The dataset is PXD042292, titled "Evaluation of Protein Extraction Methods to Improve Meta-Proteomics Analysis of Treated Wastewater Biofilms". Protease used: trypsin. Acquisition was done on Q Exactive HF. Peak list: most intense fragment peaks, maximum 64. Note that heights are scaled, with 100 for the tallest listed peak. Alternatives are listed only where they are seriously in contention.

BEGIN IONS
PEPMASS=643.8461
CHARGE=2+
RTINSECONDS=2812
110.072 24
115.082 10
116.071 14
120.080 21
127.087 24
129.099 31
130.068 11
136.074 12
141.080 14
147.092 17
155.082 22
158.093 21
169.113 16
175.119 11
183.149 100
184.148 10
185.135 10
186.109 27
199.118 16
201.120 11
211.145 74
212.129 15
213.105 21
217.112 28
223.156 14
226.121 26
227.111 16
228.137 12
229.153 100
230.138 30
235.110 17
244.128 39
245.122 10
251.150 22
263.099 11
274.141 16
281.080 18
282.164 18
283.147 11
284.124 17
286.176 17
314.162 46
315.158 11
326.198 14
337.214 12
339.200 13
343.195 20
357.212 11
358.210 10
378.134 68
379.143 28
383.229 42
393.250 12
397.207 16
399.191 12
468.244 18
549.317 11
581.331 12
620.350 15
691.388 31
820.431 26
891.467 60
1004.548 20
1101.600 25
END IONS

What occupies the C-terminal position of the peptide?
It is arginine (R).

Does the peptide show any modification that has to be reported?
Modifications to report: none.

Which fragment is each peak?
175.12,y1
549.32,y4
620.35,y5
691.39,y6
820.43,y7
891.47,y8
1004.55,y9
1101.60,y10
158.09,a2
120.08,Imm-F

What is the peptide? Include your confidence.
- NAPLAEAAFLNR: 99%

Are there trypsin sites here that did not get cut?
It has none.